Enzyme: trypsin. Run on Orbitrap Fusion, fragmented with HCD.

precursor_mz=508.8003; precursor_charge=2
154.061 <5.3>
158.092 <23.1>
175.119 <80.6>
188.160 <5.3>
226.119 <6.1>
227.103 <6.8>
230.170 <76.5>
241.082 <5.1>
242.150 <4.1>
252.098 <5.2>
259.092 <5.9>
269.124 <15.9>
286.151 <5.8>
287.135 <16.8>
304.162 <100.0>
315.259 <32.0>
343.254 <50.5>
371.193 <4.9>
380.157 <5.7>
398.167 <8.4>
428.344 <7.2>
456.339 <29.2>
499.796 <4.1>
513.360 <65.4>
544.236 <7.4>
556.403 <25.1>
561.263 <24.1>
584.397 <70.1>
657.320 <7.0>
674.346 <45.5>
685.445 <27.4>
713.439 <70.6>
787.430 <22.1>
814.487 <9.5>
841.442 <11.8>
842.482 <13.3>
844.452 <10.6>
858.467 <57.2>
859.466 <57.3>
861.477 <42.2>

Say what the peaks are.
175.119 [y1 +R] | 304.162 [y2 +E] | 561.263 [y5 +GAE] | 674.346 [y6 +L] | 343.254 [b1 +[+229.1629]-L] | 456.339 [b2 +L] | 513.360 [b3 +G] | 584.397 [b4 +A] | 713.439 [b5 +E] | 842.482 [b6 +E] | 158.092 [y1-NH3] | 286.151 [y2-H2O] | 287.135 [y2-NH3] | 544.236 [y5-NH3] | 657.320 [y6-NH3] | 315.259 [a1] | 428.344 [a2] | 556.403 [a4] | 685.445 [a5] | 814.487 [a6] | 499.796 [precursor-H2O(2+)] | 241.082 [int(EE-H2O)] | 242.150 [int(LGA)] | 259.092 [int(EE)] | 371.193 [int(LGAE)] | 230.170 [cleaved tag]

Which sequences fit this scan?
1. [+229.1629]-LLGAEER, probability 0.99

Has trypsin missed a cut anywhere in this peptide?
Count: 0.

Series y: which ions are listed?
y1, y2, y5 and y6.

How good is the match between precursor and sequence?
With a calculated m/z of 508.8005, the error comes to -0.4 ppm.

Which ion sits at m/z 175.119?
The peak at m/z 175.119 belongs to y1, i.e. the last residue (R), charge 1+.